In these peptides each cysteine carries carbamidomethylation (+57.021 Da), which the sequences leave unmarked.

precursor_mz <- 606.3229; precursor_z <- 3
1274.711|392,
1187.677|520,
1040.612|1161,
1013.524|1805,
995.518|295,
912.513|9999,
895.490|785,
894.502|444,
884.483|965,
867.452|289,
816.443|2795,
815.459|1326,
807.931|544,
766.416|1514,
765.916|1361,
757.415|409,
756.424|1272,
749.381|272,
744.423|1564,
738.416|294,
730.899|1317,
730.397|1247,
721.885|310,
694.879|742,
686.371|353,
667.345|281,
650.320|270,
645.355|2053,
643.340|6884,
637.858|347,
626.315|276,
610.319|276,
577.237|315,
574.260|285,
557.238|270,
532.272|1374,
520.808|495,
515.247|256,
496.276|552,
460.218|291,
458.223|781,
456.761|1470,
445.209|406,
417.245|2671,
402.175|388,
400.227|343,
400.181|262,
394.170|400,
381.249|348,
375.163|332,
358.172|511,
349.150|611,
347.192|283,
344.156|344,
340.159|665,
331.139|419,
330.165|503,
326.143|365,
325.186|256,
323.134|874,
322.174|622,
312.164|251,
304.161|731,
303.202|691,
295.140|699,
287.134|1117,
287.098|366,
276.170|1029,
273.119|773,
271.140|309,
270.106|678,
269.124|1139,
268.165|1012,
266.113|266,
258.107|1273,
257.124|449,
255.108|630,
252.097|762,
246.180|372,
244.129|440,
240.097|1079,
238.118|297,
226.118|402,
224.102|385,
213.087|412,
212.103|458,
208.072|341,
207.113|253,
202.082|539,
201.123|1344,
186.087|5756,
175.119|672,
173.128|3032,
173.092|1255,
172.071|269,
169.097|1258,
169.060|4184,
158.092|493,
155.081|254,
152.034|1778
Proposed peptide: GQTAANSFKPAVLDNGVK
Assignment confidence: high
Calculated mass: 1815.9479 Da | Precursor mass error: -0.6 ppm | Bonds covered: 15 of 17 | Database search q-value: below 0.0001 | From protein: Elongation factor P (efp, Q5LU15) | Protein positions: 144-161 | Organism: Ruegeria pomeroyi | Neutral mass: 1815.947 Da
Peak assignments:
y2	246.180
y3	303.202
y4	417.245
y5	532.272
y6	645.355
y7	744.423
y8	815.459
y9	912.513
y9²⁺	456.761
y10	1040.612
y10²⁺	520.808
y11	1187.677
y12	1274.711
y12²⁺	637.858
y13²⁺	694.879
y14²⁺	730.397
y15²⁺	765.916
y16²⁺	816.443
b2	186.087
b3	287.134
b4	358.172
y5-NH3	515.247
y9-H2O	894.502
y9-NH3	895.490
y13-NH3²⁺	686.371
y14-NH3²⁺	721.885
y16-NH3²⁺	807.931
b2-NH3	169.060
b3-H2O	269.124
b3-NH3	270.106
b4-H2O	340.159
a2	158.092
int(TA-H2O)	155.081
int(PA)	169.097
int(NG)	172.071
int(TA)	173.092
int(NS)	202.082
int(TAA-H2O)	226.118
int(TAA)	244.129
int(ANS-H2O)	255.108
int(AAN)	257.124
int(PAV)	268.165
int(NGV)	271.140
int(ANS)	273.119
int(FK)	276.170
int(DNG)	287.098
int(NSF-H2O)	331.139
int(AANS)	344.156
int(NSF)	349.150
int(PAVL)	381.249
int(LDNG)	400.181
int(PAVLD)	496.276
int(PAVLDN)	610.319
y14²⁺ 13C	730.899
y15²⁺ 13C	766.416

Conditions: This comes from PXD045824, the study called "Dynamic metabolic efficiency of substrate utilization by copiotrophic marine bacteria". Species listed for the study: Alteromonas macleodii and Ruegeria pomeroyi DSS-3. The sample: strain: DSS-3; material: cells; medium: acetate. The protease used was trypsin. Measurements were performed with Orbitrap Fusion as the instrument.